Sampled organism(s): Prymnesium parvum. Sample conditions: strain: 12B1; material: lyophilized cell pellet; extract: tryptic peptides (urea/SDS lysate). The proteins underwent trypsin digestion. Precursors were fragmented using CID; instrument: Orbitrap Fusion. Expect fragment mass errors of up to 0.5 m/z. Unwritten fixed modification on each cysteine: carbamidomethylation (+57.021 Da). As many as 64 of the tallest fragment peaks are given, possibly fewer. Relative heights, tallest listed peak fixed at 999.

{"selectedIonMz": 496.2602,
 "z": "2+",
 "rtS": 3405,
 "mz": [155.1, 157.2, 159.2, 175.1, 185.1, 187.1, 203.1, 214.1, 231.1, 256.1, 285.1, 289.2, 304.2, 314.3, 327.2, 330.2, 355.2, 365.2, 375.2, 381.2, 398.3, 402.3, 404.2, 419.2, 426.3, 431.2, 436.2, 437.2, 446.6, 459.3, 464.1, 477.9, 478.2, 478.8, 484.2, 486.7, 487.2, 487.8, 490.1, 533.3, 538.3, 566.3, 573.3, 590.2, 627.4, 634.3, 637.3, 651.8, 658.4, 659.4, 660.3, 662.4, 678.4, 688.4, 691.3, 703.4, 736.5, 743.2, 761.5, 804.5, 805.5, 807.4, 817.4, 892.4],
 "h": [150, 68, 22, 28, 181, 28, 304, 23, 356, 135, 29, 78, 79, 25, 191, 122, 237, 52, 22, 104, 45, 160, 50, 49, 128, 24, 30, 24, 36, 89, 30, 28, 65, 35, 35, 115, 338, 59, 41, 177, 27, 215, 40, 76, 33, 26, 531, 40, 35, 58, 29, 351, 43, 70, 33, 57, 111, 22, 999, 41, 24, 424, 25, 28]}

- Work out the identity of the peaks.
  {"y1 +R": 175.1, "y2 +E": 304.2, "y3 +D": 419.2, "y4 +F": 566.3, "y5 +A": 637.3, "y6 +V": 736.5, "y7 +A": 807.4, "y7 2+": 404.2, "b2 +LA": 185.1, "b3 +A": 256.1, "b4 +V": 355.2, "b5 +A": 426.3, "b6 +F": 573.3, "b7 +D": 688.4, "b8 +E": 817.4, "a4": 327.2, "a5": 398.3, "p-H2O 2+": 487.2}

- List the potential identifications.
  LAAVAFDER
Assignment confidence: 99%
Next best: nothing close

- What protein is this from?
  Sas10 C-terminal domain-containing protein (AB1Y20_001827, A0AB34KDJ5), residues 371 to 379.